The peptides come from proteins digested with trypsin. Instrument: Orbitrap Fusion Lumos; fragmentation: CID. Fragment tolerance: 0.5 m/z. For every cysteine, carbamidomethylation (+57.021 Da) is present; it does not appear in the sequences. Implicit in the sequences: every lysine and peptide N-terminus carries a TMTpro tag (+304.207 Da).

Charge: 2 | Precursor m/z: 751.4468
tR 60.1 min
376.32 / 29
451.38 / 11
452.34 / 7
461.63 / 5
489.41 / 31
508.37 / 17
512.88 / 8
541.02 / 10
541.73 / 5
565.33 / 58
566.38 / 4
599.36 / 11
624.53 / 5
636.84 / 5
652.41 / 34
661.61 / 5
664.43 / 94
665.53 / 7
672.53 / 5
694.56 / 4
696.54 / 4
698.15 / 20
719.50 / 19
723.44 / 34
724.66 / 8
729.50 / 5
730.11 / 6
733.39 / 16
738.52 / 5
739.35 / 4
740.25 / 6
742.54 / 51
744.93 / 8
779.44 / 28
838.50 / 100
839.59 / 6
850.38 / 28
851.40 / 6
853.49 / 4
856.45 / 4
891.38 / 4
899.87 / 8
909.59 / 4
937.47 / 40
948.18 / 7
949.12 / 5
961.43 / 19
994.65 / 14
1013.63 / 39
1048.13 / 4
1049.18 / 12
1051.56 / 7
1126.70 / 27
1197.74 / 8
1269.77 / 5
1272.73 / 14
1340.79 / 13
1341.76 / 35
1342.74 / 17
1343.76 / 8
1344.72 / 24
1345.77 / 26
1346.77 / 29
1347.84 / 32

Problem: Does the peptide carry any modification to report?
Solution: The answer is no.

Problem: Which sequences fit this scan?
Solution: ALYADVGGK
P(correct): 99%

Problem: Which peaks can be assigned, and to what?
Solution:
- 376.32: b1
- 451.38: y1
- 489.41: b2
- 508.37: y2
- 565.33: y3
- 566.38: y3 isotope
- 624.53: a3
- 652.41: b3
- 664.43: y4
- 665.53: y4 isotope
- 723.44: b4
- 742.54: prec-H2O^2
- 779.44: y5
- 838.50: b5
- 839.59: b5 isotope
- 850.38: y6
- 851.40: y6 isotope
- 909.59: a6
- 937.47: b6
- 994.65: b7
- 1013.63: y7
- 1051.56: b8
- 1126.70: y8

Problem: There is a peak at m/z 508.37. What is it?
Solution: Ion: y2. m/z: 508.37. Corresponds to the last 2 residues (GK), charge 1+.

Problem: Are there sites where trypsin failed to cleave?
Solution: No.

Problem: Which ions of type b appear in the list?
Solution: b1, b2, b3, b4, b5, b6, b7 and b8.

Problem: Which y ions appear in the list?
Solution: y1, y2, y3, y4, y5, y6, y7 and y8.